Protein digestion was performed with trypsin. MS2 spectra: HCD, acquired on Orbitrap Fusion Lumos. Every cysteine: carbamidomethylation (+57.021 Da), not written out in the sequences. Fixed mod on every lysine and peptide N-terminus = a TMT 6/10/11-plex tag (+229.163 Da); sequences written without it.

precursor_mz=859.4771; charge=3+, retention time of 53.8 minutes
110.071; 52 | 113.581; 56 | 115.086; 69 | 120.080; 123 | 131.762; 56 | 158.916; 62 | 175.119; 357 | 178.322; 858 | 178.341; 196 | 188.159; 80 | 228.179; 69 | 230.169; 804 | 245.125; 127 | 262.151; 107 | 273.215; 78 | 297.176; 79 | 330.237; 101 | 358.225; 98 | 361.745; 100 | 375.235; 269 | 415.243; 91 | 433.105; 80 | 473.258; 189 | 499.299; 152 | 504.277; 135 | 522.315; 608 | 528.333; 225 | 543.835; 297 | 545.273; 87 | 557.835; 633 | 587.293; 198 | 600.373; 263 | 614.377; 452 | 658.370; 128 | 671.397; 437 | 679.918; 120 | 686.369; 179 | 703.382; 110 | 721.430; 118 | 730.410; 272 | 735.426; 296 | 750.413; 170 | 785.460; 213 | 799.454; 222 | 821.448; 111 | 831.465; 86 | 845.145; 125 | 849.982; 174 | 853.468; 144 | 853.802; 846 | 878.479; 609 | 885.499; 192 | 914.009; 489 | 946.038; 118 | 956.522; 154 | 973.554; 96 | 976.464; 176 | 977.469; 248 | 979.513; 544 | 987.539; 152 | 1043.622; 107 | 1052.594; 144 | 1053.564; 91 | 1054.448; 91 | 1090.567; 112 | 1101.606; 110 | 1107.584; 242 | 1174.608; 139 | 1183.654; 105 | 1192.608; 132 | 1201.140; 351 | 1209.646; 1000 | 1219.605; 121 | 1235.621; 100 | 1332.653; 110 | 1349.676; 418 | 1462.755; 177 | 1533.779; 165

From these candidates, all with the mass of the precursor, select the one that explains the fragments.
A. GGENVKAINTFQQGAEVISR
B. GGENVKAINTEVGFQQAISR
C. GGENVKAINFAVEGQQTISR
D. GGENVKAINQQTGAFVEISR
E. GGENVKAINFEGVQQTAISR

D, which is GGENVKAINQQTGAFVEISR. In terms of matched b and y ions, the counts are 19 for A, 18 for B, 18 for C, 29 for D and 18 for E.

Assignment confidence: very strong
Peak identities: 853.802 (precursor-NH3^3+) | 230.169 (whole tag) | 557.835 (b7^2+) | 878.479 (y8) | 522.315 (b6^2+) | 979.513 (y9) | 914.009 (b14^2+) | 614.377 (b8^2+) | 671.397 (b9^2+) | 1349.676 (y12) | 175.119 (y1) | 735.426 (b10^2+) | 375.235 (y3) | 1107.584 (y10) | 799.454 (b11^2+) | 587.293 (b4) | 473.258 (b3) | 686.369 (b5) | 1462.755 (y13) | 849.982 (b12^2+) | 750.413 (y6) | 1533.779 (y14) | 987.539 (b15^2+) | 1052.594 (y17^2+) | 853.468 (precursor-H2O^3+) | 504.277 (y4) | 658.370 (a5) | 245.125 (y2-NH3) | 120.080 (imm F) | 946.038 (y15^2+) | 1090.567 (y10-NH3) | 821.448 (y7) | 1332.653 (y12-NH3) | 1101.606 (b17^2+) | 262.151 (y2) | 1043.622 (b6) | 1235.621 (y11)